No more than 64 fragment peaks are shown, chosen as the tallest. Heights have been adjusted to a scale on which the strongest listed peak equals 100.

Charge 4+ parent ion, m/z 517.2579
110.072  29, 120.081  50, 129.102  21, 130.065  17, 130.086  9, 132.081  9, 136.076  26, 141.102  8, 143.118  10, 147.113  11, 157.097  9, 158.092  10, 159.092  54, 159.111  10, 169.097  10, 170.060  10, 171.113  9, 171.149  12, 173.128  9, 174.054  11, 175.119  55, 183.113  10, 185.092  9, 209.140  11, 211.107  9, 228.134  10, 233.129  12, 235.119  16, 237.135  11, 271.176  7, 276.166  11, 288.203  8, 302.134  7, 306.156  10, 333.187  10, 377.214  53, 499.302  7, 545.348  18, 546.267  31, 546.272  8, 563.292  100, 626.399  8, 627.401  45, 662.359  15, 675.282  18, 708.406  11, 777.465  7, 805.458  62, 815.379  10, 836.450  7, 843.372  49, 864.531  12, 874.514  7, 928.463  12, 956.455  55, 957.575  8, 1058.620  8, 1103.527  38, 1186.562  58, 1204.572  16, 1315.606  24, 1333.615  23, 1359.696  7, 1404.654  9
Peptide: SPSEHHPALFTEAVWTTR
How sure: 99%
Cleavages seen: 12 of 17; Observed mass: 2065.002 Da; Stretches of unproven order: S1-P2, S3-H6, P7-A8
Assigned peaks: 110.072 is Imm-H | 120.081 is Imm-F | 141.102 is internal-PA-CO | 143.118 is internal-AV-CO | 157.097 is a2+ | 158.092 is y1-NH3+ | 159.092 is Imm-W | 169.097 is internal-PA | 171.113 is internal-AV | 175.119 is y1+ | 185.092 is b2+ | 235.119 is internal-HP | 276.166 is y2+ | 302.134 is internal-TEA | 306.156 is internal-HPA | 377.214 is y3+ | 546.267 is y4-NH3+ | 563.292 is y4+ | 662.359 is y5+ | 675.282 is b6+ | 815.379 is a8+ | 843.372 is b8+ | 928.463 is a9+ | 956.455 is b9+ | 1103.527 is b10+ | 1186.562 is b11-H2O+ | 1204.572 is b11+ | 1315.606 is b12-H2O+ | 1333.615 is b12+ | 1404.654 is b13+

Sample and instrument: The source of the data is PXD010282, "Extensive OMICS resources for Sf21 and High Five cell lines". The study covers Spodoptera frugiperda and Trichoplusia ni. The sample: strain: Sf21; material: cells; extract: tryptic peptides, high pH reversed-phase prefractionated; method: MaxQuant Andromeda peak list, HCD FTMS. Enzymatic digestion was performed using trypsin. Fragment peaks have been charge-reduced to 1+ wherever their charge could be determined.